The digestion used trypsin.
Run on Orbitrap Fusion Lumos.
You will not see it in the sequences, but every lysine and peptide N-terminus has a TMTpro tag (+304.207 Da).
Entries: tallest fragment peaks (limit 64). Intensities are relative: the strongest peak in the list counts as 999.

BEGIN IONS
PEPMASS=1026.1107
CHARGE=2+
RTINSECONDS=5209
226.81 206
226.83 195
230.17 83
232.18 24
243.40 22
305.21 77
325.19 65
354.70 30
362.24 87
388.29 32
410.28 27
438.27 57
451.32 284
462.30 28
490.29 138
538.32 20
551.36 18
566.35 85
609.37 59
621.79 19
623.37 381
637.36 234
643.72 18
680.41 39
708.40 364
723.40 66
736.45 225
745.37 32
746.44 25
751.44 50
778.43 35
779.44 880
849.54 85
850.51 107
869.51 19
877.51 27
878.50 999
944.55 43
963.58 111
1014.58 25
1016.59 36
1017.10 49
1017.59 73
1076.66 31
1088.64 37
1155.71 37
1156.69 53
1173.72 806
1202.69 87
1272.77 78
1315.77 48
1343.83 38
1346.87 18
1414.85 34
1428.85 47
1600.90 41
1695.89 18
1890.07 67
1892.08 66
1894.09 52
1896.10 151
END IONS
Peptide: GQFAAVPLNILGDK
Conf.: confident
Modifications: only the fixed ones; Formula: C82[13C]14H157N19[15N]4O25; Calculated mass: 2050.2072 Da; Explained intensity: 81%; Bond coverage: 13 of 13
Marked peaks:
305.21 intact tag
325.19 int PLN
362.24 b1
438.27 int PLNI
451.32 y1
462.30 a2
490.29 b2
551.36 int PLNIL
566.35 y2
609.37 a3
623.37 y3
637.36 b3
680.41 a4
708.40 b4
736.45 y4
751.44 a5
779.44 b5
849.54 y5
850.51 a6
878.50 b6
963.58 y6
1017.10 prec-H2O 2+
1017.59 prec-NH3 2+
1076.66 y7
1088.64 b8
1155.71 y8-H2O
1156.69 y8-NH3
1173.72 y8
1202.69 b9
1272.77 y9
1315.77 b10
1343.83 y10
1414.85 y11
1428.85 b11
1600.90 b13